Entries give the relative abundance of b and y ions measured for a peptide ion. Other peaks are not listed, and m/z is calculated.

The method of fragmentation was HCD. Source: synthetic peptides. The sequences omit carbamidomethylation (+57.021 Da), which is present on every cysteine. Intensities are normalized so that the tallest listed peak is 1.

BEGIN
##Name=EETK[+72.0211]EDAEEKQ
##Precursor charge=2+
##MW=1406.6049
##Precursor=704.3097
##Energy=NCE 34
Product m/z	I(rel)	annotation
147.076	0.63	y1+
259.092	0.34	b2+
275.171	0.95	y2+
360.140	0.54	b3+
404.214	0.44	y3+
533.257	0.29	y4+
604.294	0.30	y5+
719.321	0.70	y6+
848.363	1.00	y7+
1048.479	0.24	y8+
1149.527	0.35	y9+
END

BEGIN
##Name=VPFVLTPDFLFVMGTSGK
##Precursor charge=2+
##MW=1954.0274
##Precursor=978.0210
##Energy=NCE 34
Product m/z	I(rel)	annotation
147.113	0.04	y1+
197.128	0.37	b2+
204.134	0.05	y2+
291.166	0.09	y3+
344.197	1.00	b3+
392.214	0.05	y4+
443.265	0.27	b4+
449.235	0.17	y5+
556.349	0.05	b5+
580.276	0.33	y6+
657.397	0.02	b6+
679.344	0.17	y7+
826.413	0.15	y8+
939.497	0.06	y9+
1016.545	0.03	b9+
1086.565	0.07	y10+
1129.629	0.02	b10+
1201.592	0.03	y11+
1298.645	0.42	y12+
1399.693	0.18	y13+
1512.777	0.12	y14+
1611.845	0.04	y15+
1758.913	0.02	y16+
END

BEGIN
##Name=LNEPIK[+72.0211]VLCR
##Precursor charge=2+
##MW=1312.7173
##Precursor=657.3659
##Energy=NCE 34
Product m/z	I(rel)	annotation
175.119	0.36	y1+
228.134	1.00	b2+
357.177	0.23	b3+
454.230	0.04	b4+
543.802	0.02	y8++
567.314	0.01	b5+
600.824	0.04	y9++
767.430	0.02	b6+
END

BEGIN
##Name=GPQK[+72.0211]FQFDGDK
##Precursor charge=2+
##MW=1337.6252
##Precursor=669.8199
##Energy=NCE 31
Product m/z	I(rel)	annotation
147.113	0.67	y1+
155.081	0.82	b2+
262.140	0.20	y2+
283.140	0.58	b3+
319.161	1.00	y3+
434.188	0.61	y4+
483.256	0.40	b4+
510.743	0.01	b8++
581.257	0.52	y5+
630.325	0.15	b5+
641.309	0.09	y10++
758.383	0.05	b6+
856.384	0.63	y7+
905.452	0.05	b7+
1056.500	0.19	y8+
1184.558	0.06	y9+
1281.611	0.01	y10+
END

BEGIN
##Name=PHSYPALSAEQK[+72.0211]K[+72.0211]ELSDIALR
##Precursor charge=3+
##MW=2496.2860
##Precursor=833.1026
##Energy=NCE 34
Product m/z	I(rel)	annotation
175.119	0.40	y1+
235.119	0.27	b2+
288.203	0.19	y2+
322.151	0.05	b3+
359.240	0.23	y3+
427.214	0.06	b8++
472.324	0.41	y4+
485.214	0.12	b4+
527.254	0.03	b10++
558.817	0.05	y9++
587.351	0.21	y5+
653.304	0.13	b6+
658.875	0.06	y10++
674.383	0.57	y6+
691.341	0.08	b12++
766.388	0.16	b7+
787.467	0.58	y7+
791.399	0.05	b13++
853.420	0.12	b8+
916.510	1.00	y8+
924.457	0.14	b9+
1013.492	0.04	b17++
1053.500	0.16	b10+
1116.626	0.82	y9+
1181.559	0.17	b11+
1316.742	0.33	y10+
1381.675	0.22	b12+
1444.801	0.06	y11+
1573.843	0.04	y12+
END

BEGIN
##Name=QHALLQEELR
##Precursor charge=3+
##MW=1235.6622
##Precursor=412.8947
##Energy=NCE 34
Product m/z	I(rel)	annotation
169.085	0.01	b3++
175.119	0.84	y1+
266.125	0.44	b2+
288.203	0.92	y2+
337.162	0.95	b3+
417.246	0.53	y3+
450.246	0.63	b4+
546.288	1.00	y4+
563.330	0.19	b5+
674.347	0.39	y5+
691.389	0.02	b6+
787.431	0.02	y6+
END

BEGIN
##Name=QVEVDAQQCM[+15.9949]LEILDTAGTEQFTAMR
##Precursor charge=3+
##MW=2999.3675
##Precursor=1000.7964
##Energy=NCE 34
Product m/z	I(rel)	annotation
175.119	0.33	y1+
228.134	0.08	b2+
357.177	0.13	b3+
753.371	0.06	y6+
983.461	0.10	y8+
1040.483	0.29	y9+
1058.457	1.00	b9+
1111.520	0.10	y10+
1212.568	0.08	y11+
1327.595	0.16	y12+
1440.679	0.13	y13+
END

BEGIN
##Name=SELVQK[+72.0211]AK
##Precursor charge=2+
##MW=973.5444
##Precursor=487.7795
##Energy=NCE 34
Product m/z	I(rel)	annotation
147.113	0.11	y1+
217.082	1.00	b2+
218.150	0.11	y2+
273.666	0.01	y4++
323.200	0.02	y5++
330.166	0.25	b3+
379.742	0.02	y6++
418.266	0.37	y3+
546.325	0.52	y4+
557.293	0.01	b5+
645.393	0.69	y5+
758.477	0.73	y6+
828.446	0.01	b7+
887.520	0.02	y7+
END

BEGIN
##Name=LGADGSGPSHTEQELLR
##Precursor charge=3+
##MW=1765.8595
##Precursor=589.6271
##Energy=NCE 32
Product m/z	I(rel)	annotation
171.113	0.09	b2+
175.119	1.00	y1+
201.147	0.01	y3++
242.150	0.10	b3+
288.203	0.02	y2+
357.177	0.02	b4+
401.287	0.01	y3+
414.198	0.01	b5+
513.272	0.01	y8++
530.330	0.01	y4+
556.788	0.01	y9++
605.315	0.03	y10++
619.276	0.01	b13++
633.826	0.06	y11++
658.388	0.01	y5+
677.341	0.01	y12++
705.852	0.09	y13++
740.339	0.01	b15++
763.366	0.06	y14++
787.431	0.02	y6+
796.881	0.01	b16++
798.884	0.03	y15++
827.395	0.11	y16++
888.479	0.02	y7+
1025.537	0.01	y8+
1112.569	0.01	y9+
1209.622	0.01	y10+
1266.644	0.01	y11+
1479.671	0.01	b15+
END

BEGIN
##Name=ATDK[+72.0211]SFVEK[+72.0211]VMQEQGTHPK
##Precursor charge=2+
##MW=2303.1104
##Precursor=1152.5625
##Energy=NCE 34
Product m/z	I(rel)	annotation
147.113	0.14	y1+
244.166	0.73	y2+
381.224	0.27	y3+
488.235	0.26	b4+
539.294	0.31	y5+
575.267	0.22	b5+
722.336	0.23	b6+
796.395	0.23	y7+
924.453	0.36	y8+
1055.494	1.00	y9+
1154.562	0.47	y10+
1354.678	0.59	y11+
1483.721	0.82	y12+
1582.789	0.49	y13+
END

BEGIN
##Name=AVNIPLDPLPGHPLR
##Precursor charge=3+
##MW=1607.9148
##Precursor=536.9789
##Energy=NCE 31
Product m/z	I(rel)	annotation
171.113	0.58	b2+
175.119	0.36	y1+
193.132	0.01	y3++
261.661	0.02	y4++
285.156	1.00	b3+
288.203	0.19	y2+
338.698	0.24	y6++
385.256	0.11	y3+
395.240	0.04	y7++
398.240	0.10	b4+
443.767	0.17	y8++
495.293	0.01	b5+
501.280	0.18	y9++
522.315	0.04	y4+
557.822	0.03	y10++
579.336	0.07	y5+
606.348	0.43	y11++
608.377	0.01	b6+
662.890	0.01	y12++
676.389	0.73	y6+
719.912	0.01	y13++
723.404	0.01	b7+
789.473	0.05	y7+
820.456	0.01	b8+
886.526	0.75	y8+
1001.553	0.21	y9+
1114.637	0.05	y10+
1211.690	0.05	y11+
END

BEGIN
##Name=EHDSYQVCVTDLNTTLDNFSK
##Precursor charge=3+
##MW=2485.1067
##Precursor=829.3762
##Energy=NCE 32
Product m/z	I(rel)	annotation
147.113	0.31	y1+
234.145	0.38	y2+
267.109	0.21	b2+
362.187	0.04	y6++
380.648	0.31	b6++
382.136	0.21	b3+
412.711	0.02	y7++
430.183	0.07	b7++
463.235	0.02	y8++
469.168	0.24	b4+
495.256	0.69	y4+
510.198	0.06	b8++
520.256	0.03	y9++
559.732	0.03	b9++
610.256	0.06	b10++
610.283	0.36	y5+
632.231	0.22	b5+
667.770	0.03	b11++
723.367	0.38	y6+
734.370	0.05	y13++
760.290	0.91	b6+
824.415	0.62	y7+
859.358	1.00	b7+
882.381	0.01	b15++
925.463	0.44	y8+
927.949	0.02	y16++
996.436	0.02	b17++
1019.389	0.23	b8+
1039.505	0.44	y9+
1118.457	0.33	b9+
1152.589	0.18	y10+
1219.505	0.02	b10+
1267.616	0.32	y11+
1334.532	0.20	b11+
1368.664	0.26	y12+
1447.616	0.03	b12+
1561.659	0.02	b13+
END